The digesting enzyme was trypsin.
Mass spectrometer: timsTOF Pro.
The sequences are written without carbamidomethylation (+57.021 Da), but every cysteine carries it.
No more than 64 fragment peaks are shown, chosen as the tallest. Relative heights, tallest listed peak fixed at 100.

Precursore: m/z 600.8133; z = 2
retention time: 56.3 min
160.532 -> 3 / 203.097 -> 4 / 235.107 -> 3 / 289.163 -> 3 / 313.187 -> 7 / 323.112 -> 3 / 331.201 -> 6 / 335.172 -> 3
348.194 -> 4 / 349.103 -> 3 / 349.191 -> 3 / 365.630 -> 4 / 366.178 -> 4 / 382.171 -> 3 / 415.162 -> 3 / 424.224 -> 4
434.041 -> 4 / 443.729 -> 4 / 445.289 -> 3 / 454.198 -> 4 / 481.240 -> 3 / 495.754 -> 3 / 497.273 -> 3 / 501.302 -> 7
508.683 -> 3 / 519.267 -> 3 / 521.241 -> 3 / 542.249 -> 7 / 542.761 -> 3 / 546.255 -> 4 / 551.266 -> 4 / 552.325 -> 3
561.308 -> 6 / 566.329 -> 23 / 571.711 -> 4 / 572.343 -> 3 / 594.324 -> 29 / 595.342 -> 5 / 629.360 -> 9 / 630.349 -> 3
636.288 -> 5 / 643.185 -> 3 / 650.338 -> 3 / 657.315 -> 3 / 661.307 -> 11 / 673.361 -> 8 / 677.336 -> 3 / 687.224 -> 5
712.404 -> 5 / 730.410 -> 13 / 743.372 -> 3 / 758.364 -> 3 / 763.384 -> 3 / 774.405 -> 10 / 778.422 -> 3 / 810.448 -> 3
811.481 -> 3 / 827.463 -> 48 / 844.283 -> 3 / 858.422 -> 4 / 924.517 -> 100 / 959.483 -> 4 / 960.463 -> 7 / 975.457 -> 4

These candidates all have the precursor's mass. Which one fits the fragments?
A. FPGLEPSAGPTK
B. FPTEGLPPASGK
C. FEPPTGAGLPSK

Candidate C, FEPPTGAGLPSK.

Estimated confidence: near certain, 99%
Peak labels:
313.187: y3-H2O
331.201: y3
481.240: int PPTGAG
497.273: int PTGAGL
501.302: y5
572.343: y6
629.360: y7
712.404: y8-H2O
730.410: y8
810.448: y9-NH3
827.463: y9
924.517: y10